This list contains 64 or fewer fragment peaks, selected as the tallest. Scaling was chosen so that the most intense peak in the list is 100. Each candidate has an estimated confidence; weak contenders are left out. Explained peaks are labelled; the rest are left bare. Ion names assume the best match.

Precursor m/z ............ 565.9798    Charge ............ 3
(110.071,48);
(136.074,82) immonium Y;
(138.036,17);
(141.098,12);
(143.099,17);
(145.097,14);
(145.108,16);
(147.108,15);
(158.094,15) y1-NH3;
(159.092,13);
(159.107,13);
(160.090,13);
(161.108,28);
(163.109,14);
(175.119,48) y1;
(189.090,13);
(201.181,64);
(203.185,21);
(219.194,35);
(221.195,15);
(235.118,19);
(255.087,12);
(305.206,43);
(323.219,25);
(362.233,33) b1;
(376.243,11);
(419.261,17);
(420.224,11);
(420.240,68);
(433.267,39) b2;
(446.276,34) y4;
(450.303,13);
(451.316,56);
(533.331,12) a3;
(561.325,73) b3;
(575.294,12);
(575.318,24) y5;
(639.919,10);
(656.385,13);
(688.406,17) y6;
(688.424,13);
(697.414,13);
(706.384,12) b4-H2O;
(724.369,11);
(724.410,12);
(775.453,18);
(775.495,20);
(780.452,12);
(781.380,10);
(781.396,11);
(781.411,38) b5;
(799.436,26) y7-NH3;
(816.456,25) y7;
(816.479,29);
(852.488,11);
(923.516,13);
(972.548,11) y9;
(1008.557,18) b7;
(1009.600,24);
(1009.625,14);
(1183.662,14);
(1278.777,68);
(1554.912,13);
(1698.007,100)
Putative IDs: {"[iTRAQ8plex]-GAQYGVQIETAVR": 0.99}
Formula: C67[13C]7H122N21[15N]O23
Calculated mass: 1694.9258 Da
Precursor mass error: -4.9 ppm
Bond coverage: 10 of 12
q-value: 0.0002
Measured neutral mass: 1694.918 Da
Order not shown by the fragments: T10-V12

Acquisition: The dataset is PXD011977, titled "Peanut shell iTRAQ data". The biological material was derived from Arachis hypogaea. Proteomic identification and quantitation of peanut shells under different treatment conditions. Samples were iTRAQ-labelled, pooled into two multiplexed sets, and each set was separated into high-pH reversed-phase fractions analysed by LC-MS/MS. Sample details: run type: fraction series; material: shell; extract: high-pH reversed-phase peptide fraction; itraq channels: mixed treatment conditions. Proteins were proteolysed with trypsin. Instrument = TripleTOF 5600.